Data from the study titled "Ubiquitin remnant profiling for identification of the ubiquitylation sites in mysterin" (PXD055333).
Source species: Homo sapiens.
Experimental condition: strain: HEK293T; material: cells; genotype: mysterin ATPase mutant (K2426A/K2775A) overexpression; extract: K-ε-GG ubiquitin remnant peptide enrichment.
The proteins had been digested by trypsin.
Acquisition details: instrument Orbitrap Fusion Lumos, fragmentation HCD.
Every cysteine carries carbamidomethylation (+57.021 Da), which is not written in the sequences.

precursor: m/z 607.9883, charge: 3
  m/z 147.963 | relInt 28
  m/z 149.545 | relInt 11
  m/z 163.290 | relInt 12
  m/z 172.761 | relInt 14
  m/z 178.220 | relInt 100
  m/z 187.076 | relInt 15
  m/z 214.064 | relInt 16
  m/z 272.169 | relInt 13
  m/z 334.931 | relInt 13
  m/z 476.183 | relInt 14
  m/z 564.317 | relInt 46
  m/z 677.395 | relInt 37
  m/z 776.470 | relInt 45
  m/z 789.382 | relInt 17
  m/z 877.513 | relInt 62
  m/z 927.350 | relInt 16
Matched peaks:
877.513: y7
564.317: y4
776.470: y6
677.395: y5
476.183: b4
Sequences that fit:
  MSQEK[GG]QVTVLELFR | high, 90%
Molecular formula: C79H132N22O25S
Theoretical neutral mass: 1820.9455 Da
Intensity explained: 45%
Cleavages seen: 5 of 13
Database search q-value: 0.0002
Neutral mass: 1820.943 Da